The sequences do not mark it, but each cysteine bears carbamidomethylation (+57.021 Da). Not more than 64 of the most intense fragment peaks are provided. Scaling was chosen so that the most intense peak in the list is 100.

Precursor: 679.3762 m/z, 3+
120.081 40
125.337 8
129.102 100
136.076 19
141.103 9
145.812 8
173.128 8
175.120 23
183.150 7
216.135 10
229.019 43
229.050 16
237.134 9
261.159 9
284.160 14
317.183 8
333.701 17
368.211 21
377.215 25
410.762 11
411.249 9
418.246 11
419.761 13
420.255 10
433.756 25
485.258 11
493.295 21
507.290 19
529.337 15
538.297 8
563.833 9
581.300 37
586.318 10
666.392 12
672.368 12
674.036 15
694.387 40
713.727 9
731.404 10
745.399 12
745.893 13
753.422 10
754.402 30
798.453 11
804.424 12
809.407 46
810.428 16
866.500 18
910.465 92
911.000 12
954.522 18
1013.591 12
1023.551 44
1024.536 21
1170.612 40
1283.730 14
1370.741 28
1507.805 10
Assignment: KSTLVHSLFLTDLYKDR - very high
Modified residues: none
Chemical formula: C93H150N24O27
Error: -1.7 ppm
Backbone bonds with an ion: 14 of 16
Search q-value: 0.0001
From protein: Septin-5 (SEPTIN5, Q99719)
Protein's organism: Homo sapiens
Order taken from the database: L4-V5, K15-D16
What each peak is:
120.081  F immonium
136.076  Y immonium
175.120  y1
216.135  b2
237.134  internal VH
261.159  internal LF
317.183  b3
333.701  b6²⁺
368.211  b7-H2O²⁺
377.215  b7²⁺
418.246  y3
433.756  b8²⁺
507.290  b9²⁺
529.337  b5
563.833  b10²⁺
581.300  y4
666.392  b6
694.387  y5
745.399  y12-H2O²⁺
745.893  y12-NH3²⁺
753.422  b7
754.402  y12²⁺
809.407  y6
866.500  b8
910.465  y7
911.000  y15²⁺
954.522  y16²⁺
1013.591  b9
1023.551  y8
1170.612  y9
1370.741  y11
1507.805  y12

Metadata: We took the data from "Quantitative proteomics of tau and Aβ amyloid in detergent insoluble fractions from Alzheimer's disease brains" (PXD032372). Organism(s): Homo sapiens. Experimental condition: material: frontal cortex; clinical group: Alzheimer's disease. Proteins were subjected to digestion with Lys-N. The mass spectrometer used was Orbitrap Eclipse, with HCD as the fragmentation method.